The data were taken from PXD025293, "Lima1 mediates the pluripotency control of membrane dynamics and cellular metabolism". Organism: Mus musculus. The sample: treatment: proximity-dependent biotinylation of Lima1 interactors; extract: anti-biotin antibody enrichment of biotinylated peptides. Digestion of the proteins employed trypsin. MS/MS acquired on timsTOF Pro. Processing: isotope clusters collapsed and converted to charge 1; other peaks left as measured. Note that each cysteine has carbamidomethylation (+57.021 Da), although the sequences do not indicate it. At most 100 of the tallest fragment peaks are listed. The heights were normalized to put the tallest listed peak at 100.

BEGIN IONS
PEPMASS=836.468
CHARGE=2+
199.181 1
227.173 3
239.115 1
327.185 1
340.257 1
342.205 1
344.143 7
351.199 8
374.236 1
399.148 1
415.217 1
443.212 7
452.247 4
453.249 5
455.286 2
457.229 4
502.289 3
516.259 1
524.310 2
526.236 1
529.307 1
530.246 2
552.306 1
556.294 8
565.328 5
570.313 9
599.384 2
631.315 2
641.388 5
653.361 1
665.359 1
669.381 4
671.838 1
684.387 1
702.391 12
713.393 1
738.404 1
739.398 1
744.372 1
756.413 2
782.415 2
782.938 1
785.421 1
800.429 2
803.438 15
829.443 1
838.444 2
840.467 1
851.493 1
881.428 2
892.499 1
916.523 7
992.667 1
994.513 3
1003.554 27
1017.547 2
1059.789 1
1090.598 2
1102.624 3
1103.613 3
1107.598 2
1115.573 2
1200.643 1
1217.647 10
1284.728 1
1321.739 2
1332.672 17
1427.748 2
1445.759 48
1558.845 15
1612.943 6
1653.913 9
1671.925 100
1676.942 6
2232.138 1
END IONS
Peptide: LILDDVSLTHLTFGK [confident, 99%]
Calculated mass: 1670.9243 Da
Explained intensity: 79%
Backbone bonds with an ion: 12 of 14
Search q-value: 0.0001
Observed mass: 1670.921 Da
Specificity: one end was not made by the enzyme
Stretches of unproven order: F13-K15
Fragment ions:
199.181 a2
227.173 b2
239.115 internal-TH
340.257 b3
344.143 internal-LDD
351.199 y3
415.217 internal-DVSL
443.212 internal-LDDV
452.247 y4
455.286 b4
457.229 internal-ILDD
552.306 b5-H2O
565.328 y5
570.313 b5
641.388 a6
669.381 b6
684.387 y6-H2O
702.391 y6
738.404 b7-H2O
756.413 b7
785.421 y7-H2O
803.438 y7
851.493 b8-H2O
916.523 y8
1003.554 y9
1102.624 y10
1107.598 b10
1217.647 y11
1321.739 b12
1332.672 y12
1427.748 y13-H2O
1445.759 y13
1558.845 y14
1671.925 parent